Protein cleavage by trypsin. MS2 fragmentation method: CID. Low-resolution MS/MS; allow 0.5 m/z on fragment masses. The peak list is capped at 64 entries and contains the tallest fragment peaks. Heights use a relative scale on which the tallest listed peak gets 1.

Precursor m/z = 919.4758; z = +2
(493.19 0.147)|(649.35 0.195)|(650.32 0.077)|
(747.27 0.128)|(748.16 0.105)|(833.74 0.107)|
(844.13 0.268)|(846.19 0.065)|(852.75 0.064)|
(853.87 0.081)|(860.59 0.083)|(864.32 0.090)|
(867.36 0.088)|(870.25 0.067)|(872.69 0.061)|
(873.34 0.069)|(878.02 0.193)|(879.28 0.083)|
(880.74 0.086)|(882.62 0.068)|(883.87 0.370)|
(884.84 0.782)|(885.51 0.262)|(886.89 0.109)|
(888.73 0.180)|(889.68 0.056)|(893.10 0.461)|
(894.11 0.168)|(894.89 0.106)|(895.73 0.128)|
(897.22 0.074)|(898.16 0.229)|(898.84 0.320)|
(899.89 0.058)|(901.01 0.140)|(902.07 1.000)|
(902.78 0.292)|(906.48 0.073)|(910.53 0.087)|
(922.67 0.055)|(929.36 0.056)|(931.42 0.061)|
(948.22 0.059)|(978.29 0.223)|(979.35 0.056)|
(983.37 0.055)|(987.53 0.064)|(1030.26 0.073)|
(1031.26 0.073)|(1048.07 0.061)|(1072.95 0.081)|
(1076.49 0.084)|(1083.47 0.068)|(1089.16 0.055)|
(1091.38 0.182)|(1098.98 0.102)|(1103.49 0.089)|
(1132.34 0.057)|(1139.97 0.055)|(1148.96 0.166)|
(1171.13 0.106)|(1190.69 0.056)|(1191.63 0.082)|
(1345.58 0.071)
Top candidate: [+57.0215]-LSDFNIIDTLGVGGFGR
Confidence: unlikely
Alternatives: none in contention
Interpreted peaks: 493.19 (y5) | 649.35 (y7) | 650.32 (y7 M+1) | 747.27 (b6) | 860.59 (b7) | 910.53 (parent-H2O^2) | 978.29 (y10) | 979.35 (y10 M+1) | 1076.49 (b9) | 1091.38 (y11) | 1345.58 (b12)